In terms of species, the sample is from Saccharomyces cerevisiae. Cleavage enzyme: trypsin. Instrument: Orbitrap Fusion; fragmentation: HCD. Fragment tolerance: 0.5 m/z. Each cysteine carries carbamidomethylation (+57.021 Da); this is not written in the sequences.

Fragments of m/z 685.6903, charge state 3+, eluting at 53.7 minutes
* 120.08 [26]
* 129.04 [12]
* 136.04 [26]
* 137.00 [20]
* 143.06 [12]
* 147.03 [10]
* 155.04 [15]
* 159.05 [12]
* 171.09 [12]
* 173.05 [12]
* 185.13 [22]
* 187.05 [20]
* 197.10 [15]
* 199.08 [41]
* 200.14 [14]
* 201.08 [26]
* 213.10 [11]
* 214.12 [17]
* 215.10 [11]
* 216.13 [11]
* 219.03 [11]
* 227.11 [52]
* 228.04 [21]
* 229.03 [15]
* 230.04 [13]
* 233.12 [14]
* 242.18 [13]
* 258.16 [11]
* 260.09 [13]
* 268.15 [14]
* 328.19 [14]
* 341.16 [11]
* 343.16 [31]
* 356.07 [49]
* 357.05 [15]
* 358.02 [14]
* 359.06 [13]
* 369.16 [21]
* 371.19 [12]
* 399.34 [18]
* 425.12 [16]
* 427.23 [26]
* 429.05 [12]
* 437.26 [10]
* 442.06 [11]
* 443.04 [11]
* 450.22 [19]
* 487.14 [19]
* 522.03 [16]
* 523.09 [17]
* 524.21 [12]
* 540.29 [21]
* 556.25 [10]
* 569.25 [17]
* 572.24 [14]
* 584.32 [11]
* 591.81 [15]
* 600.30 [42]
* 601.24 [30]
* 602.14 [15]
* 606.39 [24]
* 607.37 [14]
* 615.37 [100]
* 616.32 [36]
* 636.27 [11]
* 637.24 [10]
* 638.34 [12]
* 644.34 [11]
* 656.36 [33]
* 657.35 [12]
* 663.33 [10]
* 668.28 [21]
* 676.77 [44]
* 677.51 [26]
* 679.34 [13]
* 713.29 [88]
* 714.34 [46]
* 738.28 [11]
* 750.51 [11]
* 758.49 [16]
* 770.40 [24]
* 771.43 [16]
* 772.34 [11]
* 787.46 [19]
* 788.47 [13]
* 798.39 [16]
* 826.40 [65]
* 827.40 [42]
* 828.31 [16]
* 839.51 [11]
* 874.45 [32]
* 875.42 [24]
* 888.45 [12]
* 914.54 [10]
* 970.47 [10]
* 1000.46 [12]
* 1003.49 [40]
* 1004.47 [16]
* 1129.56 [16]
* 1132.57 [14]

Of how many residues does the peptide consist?
18 residues long.

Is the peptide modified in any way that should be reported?
Yes. The peptide carries the following: a heavy SILAC label on K18.

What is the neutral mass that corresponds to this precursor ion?
2054.049 Da. Working: subtract the proton mass 1.00728 from the m/z, then multiply by 3.

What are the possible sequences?
1) YGHELIIPEESMSSITLK[Label:13C(6)15N(2)]	99%

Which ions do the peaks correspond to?
y1	155.04
y2	268.15
y3	369.16
y5	569.25
y6	656.36
y7	787.46
y8	874.45
y9	1003.49
y10	1132.57
y11²⁺	615.37
b4	487.14
b5	600.30
b6	713.29
b7	826.40
y6-H2O	638.34
y7-NH3	770.40
a5	572.24
a7	798.39
imm Y	136.04
y6+i	657.35
b6+i	714.34
b7+i	827.40
y9+i	1004.47

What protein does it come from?
Ubiquitin carboxyl-terminal hydrolase 3 (UBP3, Q01477), residues 816 to 833.

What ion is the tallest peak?
m/z 615.37 is y11²⁺: the last 11 residues (PEESMSSITLK), charge 2+.